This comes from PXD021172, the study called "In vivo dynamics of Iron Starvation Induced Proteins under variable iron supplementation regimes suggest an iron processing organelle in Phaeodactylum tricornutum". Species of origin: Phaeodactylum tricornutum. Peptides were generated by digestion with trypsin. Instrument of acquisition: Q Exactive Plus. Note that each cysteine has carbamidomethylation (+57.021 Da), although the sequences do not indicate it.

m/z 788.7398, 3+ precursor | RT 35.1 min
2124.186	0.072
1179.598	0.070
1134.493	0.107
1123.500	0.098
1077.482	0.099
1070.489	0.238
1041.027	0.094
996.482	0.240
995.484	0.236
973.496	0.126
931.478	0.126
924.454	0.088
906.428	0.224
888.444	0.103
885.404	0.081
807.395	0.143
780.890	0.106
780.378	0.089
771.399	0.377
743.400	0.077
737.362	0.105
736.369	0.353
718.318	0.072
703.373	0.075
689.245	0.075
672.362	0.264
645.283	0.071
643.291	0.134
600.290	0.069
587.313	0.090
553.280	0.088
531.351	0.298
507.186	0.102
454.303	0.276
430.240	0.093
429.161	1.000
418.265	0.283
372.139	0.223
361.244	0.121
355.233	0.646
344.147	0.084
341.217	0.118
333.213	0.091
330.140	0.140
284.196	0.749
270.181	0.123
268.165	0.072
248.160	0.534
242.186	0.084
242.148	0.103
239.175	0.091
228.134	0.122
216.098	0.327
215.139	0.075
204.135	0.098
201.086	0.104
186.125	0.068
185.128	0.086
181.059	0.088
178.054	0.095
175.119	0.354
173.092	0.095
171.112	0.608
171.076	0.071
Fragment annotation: 171.112 = b(2); 270.181 = int. AVV; 284.196 = b(3); 333.213 = y(3); 355.233 = b(4); 454.303 = b(5); 736.369 = y(7); 743.400 = y(8)-CH4SO; 807.395 = y(8); 906.428 = y(18)²⁺; 995.484 = y(10); 996.482 = y(20)-H2O²⁺; 1041.027 = y(21)²⁺
Shortlist:
* AVIAVVSDAQKDTASTAGM(ox)QASVK (very likely)
Mods: oxidation on M19 | Bond coverage: 9 of 23 | Organism: Phaeodactylum tricornutum | Neutral mass: 2363.198 Da | Order not shown by the fragments: A1-V2, S7-A14, S15-T16, G18-A21, S22-K24